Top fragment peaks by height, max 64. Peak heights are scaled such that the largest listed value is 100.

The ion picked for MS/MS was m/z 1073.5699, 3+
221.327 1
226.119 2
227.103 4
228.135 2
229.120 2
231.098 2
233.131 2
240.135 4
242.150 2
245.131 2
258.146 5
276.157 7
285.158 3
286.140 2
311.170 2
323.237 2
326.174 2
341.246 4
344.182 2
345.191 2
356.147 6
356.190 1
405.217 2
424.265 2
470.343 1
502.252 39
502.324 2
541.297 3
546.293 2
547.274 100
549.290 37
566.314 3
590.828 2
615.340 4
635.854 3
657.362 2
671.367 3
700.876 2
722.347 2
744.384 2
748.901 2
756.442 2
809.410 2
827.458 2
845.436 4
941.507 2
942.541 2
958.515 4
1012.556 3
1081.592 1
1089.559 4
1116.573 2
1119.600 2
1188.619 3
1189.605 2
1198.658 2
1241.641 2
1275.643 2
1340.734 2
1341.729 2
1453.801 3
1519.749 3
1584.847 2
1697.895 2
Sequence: VSRTALQNAASVAALMLTTEVMITEIPEEK with an M+2 precursor
Assignment confidence: almost certain
Not ruled out: none in contention
PTMs: none | Monoisotopic mass: 3215.6782 Da | Intensity explained: 35% | Backbone bonds with an ion: 17 of 29 | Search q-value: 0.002 | Source protein: Chaperonin GroEL (groEL, A0A0K2G9S5) | Taxon: Nitrospira moscoviensis | Precursor neutral mass: 3217.688 Da (M+2 peak) | Stretches of unproven order: V1-A5, L6-Q7, N8-A9, S11-V12, T18-E20, P27-E28, E29-K30
Labelled peaks: int(VAA) at 242.150, b5^2 at 258.146, y2 at 276.157, int(ITE-H2O) at 326.174, int(ITE) at 344.182, int(SRT) at 345.191, int(PEE) at 356.147, y4 at 502.252, b11-H2O^2 at 541.297, b12-H2O^2 at 590.828, y5 at 615.340, y6 at 744.384, b7 at 756.442, y7 at 845.436, b9 at 941.507, y8 at 958.515, b10 at 1012.556, b11-H2O at 1081.592, y9 at 1089.559, y10 at 1188.619, b12 at 1198.658, b14 at 1340.734, b14 13C at 1341.729, b15 at 1453.801, y13 at 1519.749, b16 at 1584.847

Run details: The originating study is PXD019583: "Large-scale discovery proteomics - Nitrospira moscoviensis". organism=Nitrospira moscoviensis. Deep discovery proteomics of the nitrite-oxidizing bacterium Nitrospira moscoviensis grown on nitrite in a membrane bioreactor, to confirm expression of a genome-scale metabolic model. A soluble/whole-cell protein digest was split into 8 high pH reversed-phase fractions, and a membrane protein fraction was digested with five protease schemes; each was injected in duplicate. The sample: strain: M-1; genome: NZ_CP011801.1; material: cells; medium: NOB mineral salts medium with nitrite; setting: membrane bioreactor, steady state; extract: membrane protein fraction (DDM solubilised). Cleavage enzyme: trypsin. Instrument for these spectra: Q Exactive.